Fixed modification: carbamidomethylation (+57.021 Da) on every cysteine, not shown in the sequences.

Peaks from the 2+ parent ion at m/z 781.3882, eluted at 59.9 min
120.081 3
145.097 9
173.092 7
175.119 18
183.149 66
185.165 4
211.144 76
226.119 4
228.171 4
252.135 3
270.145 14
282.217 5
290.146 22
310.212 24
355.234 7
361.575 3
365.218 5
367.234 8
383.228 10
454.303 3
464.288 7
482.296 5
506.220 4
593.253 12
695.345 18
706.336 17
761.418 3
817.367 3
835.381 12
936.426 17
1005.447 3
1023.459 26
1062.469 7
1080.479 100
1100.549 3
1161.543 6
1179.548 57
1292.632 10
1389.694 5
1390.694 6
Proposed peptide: TAPLVGSTELSTDDR
Match probability: 99%
Modified residues: none
Chemical formula: C64H108N18O27
Theoretical neutral mass: 1560.7631 Da
Share of listed intensity explained: 95%
Bonds covered: 12 of 14
Measured neutral mass: 1560.762 Da
Ion assignments:
m/z 145.097: a2
m/z 173.092: b2
m/z 175.119: y1
m/z 183.149: PL-CO internal
m/z 211.144: PL internal
m/z 252.135: b3-H2O
m/z 270.145: b3
m/z 290.146: y2
m/z 310.212: PLV internal
m/z 355.234: a4
m/z 365.218: b4-H2O
m/z 367.234: PLVG internal
m/z 383.228: b4
m/z 454.303: a5
m/z 464.288: b5-H2O
m/z 482.296: b5
m/z 506.220: y4
m/z 593.253: y5
m/z 695.345: y13^2
m/z 706.336: y6
m/z 817.367: y7-H2O
m/z 835.381: y7
m/z 936.426: y8
m/z 1005.447: y9-H2O
m/z 1023.459: y9
m/z 1062.469: y10-H2O
m/z 1080.479: y10
m/z 1161.543: y11-H2O
m/z 1179.548: y11
m/z 1292.632: y12
m/z 1389.694: y13
m/z 1390.694: y13 M+1

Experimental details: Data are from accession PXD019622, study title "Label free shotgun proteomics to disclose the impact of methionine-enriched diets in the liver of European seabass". Sample: Dicentrarchus labrax. Conditions of this sample: material: liver; time: 85 days of feeding. Proteins were proteolysed with trypsin. Instrument used: Q Exactive.